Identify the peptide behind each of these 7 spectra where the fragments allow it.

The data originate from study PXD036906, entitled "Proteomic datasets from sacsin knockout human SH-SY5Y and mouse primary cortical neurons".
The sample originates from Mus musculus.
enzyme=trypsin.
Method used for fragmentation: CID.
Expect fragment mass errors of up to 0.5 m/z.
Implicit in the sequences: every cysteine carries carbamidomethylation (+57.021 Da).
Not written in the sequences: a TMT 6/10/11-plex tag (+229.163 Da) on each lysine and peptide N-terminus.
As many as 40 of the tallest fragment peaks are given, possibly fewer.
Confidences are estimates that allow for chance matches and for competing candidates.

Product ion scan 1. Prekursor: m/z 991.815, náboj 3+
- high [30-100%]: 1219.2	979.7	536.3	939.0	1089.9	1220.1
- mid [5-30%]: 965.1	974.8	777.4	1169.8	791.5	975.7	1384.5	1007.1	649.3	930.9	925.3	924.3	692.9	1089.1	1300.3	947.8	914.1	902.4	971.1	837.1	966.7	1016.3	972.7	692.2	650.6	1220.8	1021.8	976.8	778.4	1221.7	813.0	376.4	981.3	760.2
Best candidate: VTQEQYELYCEMGSTFQLCK at M+1
Match confidence: probable
Assigned peaks:
- y1, 376.4
- y2, 536.3
- y3, 649.3
- y4-NH3, 760.2
- y4, 777.4
- y4 M+1, 778.4
- b11 2+, 837.1
- b12 2+, 902.4
- y5, 924.3
- b13 2+, 930.9
- b14 2+, 974.8
- b18 2+, 1219.2
- y9, 1300.3

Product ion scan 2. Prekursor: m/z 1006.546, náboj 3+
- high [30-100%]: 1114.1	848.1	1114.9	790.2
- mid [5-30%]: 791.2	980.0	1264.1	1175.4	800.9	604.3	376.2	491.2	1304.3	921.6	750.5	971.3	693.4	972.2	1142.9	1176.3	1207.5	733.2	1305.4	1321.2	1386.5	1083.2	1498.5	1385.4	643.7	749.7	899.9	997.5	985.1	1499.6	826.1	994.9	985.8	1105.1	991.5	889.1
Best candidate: GVQIQASSSQAVLTLEGDNVGELDK at M+1
Match confidence: probable
Assigned peaks:
- y1, 376.2
- y2, 491.2
- y3, 604.3
- b12 2+, 693.4
- y4, 733.2
- b13 2+, 749.7
- y5, 790.2
- b14 2+, 800.9
- b6, 826.1
- b15-H2O 2+, 848.1
- y6, 889.1
- b16 2+, 921.6
- b20-H2O 2+, 1105.1
- b20 2+, 1114.1
- b21 2+, 1142.9
- y9, 1175.4
- y9 M+1, 1176.3
- b22 2+, 1207.5
- b23 2+, 1264.1
- y10, 1304.3
- y10 M+1, 1305.4
- b24 2+, 1321.2
- b12, 1385.4
- b12 M+1, 1386.5
- b13, 1498.5
- b13 M+1, 1499.6

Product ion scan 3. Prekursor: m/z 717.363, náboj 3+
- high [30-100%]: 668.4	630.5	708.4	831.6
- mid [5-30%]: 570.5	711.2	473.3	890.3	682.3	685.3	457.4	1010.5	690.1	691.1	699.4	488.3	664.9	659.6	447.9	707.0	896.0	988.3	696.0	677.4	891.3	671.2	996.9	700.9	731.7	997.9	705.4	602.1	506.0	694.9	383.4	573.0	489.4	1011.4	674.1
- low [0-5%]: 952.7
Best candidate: RHLEESYDSLSDELAR at M+1
Match confidence: confident
Assigned peaks:
- b4 2+, 383.4
- b5 2+, 447.9
- y4, 488.3
- b7 2+, 573.0
- b8 2+, 630.5
- b9-H2O 2+, 664.9
- y6, 690.1
- prec-H2O 3+, 711.2
- b12 2+, 831.6
- y8, 890.3
- y8 M+1, 891.3
- b13 2+, 896.0

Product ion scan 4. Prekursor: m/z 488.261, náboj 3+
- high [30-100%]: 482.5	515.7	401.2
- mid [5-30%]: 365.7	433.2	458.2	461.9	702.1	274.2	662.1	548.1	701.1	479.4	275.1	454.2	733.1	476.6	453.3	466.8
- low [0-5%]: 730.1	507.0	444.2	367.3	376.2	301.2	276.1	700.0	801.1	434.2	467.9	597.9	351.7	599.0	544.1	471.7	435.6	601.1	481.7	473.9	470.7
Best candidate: SHFEANN(+0.98)GK
Match confidence: confident
Assigned peaks:
- b4 2+, 365.7
- y5 2+, 367.3
- y1, 376.2
- b5 2+, 401.2
- y2, 433.2
- y2 M+1, 434.2
- b2, 454.2
- b6 2+, 458.2
- prec-H2O 3+, 482.5
- b7 2+, 515.7
- b8 2+, 544.1
- y3, 548.1
- b3, 601.1
- y4, 662.1
- b4, 730.1
- y5, 733.1
- b5, 801.1

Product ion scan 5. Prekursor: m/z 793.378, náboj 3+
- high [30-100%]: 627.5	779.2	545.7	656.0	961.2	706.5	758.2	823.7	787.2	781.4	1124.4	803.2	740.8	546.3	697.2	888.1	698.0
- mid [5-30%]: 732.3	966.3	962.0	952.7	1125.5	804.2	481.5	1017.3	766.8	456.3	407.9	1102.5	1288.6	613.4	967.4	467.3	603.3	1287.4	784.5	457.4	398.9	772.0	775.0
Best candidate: TTHSSAFEYGTYAEEEGLR at M+1
Match confidence: confident
Assigned peaks:
- b6 2+, 407.9
- y4-H2O, 456.3
- b7 2+, 481.5
- b8 2+, 545.7
- y5, 603.3
- b9 2+, 627.5
- b10 2+ or b4, 656.0
- b11 2+, 706.5
- y6, 732.3
- prec-H2O 3+, 787.2
- y7, 803.2
- y7 M+1, 804.2
- b13 2+, 823.7
- b14 2+, 888.1
- b15 2+, 952.7
- b7, 961.2
- b7 M+1, 962.0
- y8, 966.3
- y8 M+1, 967.4
- b16 2+, 1017.3
- b18 2+, 1102.5
- y10, 1124.4
- y10 M+1, 1125.5
- y11, 1287.4

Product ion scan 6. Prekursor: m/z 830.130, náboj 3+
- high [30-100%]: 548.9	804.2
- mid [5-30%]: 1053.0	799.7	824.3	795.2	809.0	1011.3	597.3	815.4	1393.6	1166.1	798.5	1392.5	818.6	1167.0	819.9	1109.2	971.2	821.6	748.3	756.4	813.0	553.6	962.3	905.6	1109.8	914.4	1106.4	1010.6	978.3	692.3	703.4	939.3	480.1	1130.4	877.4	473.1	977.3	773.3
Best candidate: GIQRPLSDISSQTQSIYIPR
Match confidence: probable
Assigned peaks:
- b8 2+, 548.9
- y9 2+, 553.6
- b11 2+, 692.3
- y6, 748.3
- b12 2+, 756.4
- prec-H2O 3+, 824.3
- b15-H2O 2+, 905.6
- b15 2+, 914.4
- b16 2+, 971.2
- b17 2+, 1053.0
- b18 2+, 1109.2
- y12, 1392.5
- y12 M+1, 1393.6

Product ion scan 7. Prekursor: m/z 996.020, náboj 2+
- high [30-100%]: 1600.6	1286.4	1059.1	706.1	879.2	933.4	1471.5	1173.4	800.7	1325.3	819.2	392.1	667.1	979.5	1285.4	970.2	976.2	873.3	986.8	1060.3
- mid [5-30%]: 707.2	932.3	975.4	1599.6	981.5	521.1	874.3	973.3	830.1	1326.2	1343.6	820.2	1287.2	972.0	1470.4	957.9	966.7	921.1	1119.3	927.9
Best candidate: DASVAEAWLLGQEPYL
Match confidence: likely
Assigned peaks:
- y3, 392.1
- y4, 521.1
- y6, 706.1
- y6 M+1, 707.2
- y7, 819.2
- y7 M+1, 820.2
- b7, 873.3
- b7 M+1, 874.3
- y8, 932.3
- prec-H2O 2+, 986.8
- b8, 1059.1
- b8 M+1, 1060.3
- b10, 1285.4
- b12 or y13-H2O, 1470.4
- b13, 1599.6